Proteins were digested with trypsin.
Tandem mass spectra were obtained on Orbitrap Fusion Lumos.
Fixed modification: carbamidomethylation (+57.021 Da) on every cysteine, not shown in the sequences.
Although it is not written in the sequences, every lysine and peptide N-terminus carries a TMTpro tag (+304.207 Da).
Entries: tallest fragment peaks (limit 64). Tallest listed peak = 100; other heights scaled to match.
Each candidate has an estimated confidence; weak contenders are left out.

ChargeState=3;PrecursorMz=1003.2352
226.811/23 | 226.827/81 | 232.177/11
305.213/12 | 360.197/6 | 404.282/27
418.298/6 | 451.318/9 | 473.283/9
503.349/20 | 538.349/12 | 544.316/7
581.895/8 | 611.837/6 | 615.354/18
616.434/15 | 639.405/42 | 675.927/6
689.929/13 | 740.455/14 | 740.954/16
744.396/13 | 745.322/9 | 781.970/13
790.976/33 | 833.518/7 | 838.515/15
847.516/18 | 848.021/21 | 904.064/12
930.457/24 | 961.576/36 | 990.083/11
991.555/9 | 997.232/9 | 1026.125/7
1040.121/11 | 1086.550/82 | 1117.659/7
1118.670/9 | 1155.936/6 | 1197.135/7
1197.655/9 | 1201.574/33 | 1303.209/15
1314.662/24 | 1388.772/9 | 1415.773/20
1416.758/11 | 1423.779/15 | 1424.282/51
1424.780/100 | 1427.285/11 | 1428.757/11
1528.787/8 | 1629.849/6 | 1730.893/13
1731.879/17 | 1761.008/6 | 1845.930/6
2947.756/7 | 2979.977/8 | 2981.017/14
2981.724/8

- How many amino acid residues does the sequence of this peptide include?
  Residues: 23.

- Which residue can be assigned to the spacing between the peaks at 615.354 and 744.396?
  A difference of 129.042 is observed; it matches glutamate (E), residue mass 129.043.

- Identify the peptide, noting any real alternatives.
  VVINKDTTTIIDGVGEEAAIQGR
ID confidence: almost certain

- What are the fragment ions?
  305.21 = whole tag, 360.20 = y_3+, 404.28 = b_1+, 473.28 = y_4+, 503.35 = b_2+, 544.32 = y_5+, 581.90 = b_5++, 615.35 = y_6+, 616.43 = b_3+, 639.41 = b_6++, 689.93 = b_7++, 740.46 = b_8++, 740.95 = b_8++ isotope, 744.40 = y_7+, 781.97 = b_9-H2O++, 790.98 = b_9++, 838.52 = b_10-H2O++, 847.52 = b_10++, 848.02 = b_10++ isotope, 904.06 = b_11++, 930.46 = y_9+, 961.58 = b_12++, 990.08 = b_13++, 997.23 = parent-H2O+++, 1086.55 = y_11+, 1201.57 = y_12+, 1314.66 = y_13+, 1388.77 = b_21++, 1528.79 = y_15+, 1629.85 = y_16+, 1730.89 = y_17+, 1845.93 = y_18+